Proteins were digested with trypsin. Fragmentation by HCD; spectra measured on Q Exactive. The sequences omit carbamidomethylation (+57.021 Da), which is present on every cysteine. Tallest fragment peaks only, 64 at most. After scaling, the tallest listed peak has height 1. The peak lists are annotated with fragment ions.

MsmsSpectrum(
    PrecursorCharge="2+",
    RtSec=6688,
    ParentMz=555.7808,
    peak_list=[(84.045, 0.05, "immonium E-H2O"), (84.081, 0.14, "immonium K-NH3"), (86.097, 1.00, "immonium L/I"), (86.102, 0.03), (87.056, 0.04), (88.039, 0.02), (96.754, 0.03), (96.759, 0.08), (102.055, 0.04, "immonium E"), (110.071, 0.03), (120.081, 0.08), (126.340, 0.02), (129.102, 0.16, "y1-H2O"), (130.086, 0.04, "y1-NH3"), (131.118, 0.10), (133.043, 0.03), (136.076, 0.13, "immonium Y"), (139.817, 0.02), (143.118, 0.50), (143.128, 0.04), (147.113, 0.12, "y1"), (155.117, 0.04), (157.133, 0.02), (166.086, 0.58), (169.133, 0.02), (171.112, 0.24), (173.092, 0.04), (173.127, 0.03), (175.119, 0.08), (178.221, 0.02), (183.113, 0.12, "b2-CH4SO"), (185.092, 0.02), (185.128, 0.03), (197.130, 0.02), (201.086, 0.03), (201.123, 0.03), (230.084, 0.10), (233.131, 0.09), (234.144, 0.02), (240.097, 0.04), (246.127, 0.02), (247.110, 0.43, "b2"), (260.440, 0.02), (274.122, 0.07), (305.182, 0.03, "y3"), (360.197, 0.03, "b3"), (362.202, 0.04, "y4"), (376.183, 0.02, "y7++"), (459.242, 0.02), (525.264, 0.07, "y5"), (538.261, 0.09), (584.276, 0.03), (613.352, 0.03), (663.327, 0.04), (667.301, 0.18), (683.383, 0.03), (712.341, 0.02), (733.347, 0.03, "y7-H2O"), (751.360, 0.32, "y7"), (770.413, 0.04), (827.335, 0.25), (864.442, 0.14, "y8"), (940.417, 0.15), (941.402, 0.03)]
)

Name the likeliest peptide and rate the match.
VM[+15.9949]LPEYGGTK
Confidence: very strong, 99%
Probable second peptide in the scan: AVICESFER (2+, m/z 555.77): b2 171.11, y1 175.12, y4 538.26, y5 667.30, y6 827.34, y7 940.42